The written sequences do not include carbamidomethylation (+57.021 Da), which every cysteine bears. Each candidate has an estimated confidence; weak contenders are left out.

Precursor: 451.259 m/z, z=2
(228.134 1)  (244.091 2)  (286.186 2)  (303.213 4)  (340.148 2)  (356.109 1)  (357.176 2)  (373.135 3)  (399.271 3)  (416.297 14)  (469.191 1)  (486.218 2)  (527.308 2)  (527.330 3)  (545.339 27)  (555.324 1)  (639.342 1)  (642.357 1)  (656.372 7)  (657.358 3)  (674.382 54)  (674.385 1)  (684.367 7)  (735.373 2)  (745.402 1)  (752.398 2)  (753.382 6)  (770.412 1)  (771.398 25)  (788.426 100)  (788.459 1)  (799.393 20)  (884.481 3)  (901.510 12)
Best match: INEELKR
How sure: very strong
PTMs: none
Monoisotopic mass: 900.5029 Da
Explained intensity: 84%
Bonds covered: 5 of 6
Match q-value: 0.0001
Organism: Caulobacter vibrioides
Precursor neutral mass: 900.503 Da
Stretches of unproven order: K6-R7
Ions assigned:
228.13 → b2
244.09 → int NE
286.19 → y2-NH3
303.21 → y2
340.15 → b3-NH3
357.18 → b3
373.14 → int NEE
399.27 → y3-NH3
416.30 → y3
469.19 → b4-NH3
486.22 → b4
527.33 → y4-H2O
545.34 → y4
656.37 → y5-H2O
657.36 → y5-NH3
674.38 → y5
770.41 → y6-H2O
771.40 → y6-NH3
788.43 → y6
901.51 → p

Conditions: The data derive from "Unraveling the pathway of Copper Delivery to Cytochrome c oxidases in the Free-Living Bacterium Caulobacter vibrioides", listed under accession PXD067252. Sample species: Caulobacter vibrioides NA1000. enzyme=trypsin. What were the spectra measured on? timsTOF Pro.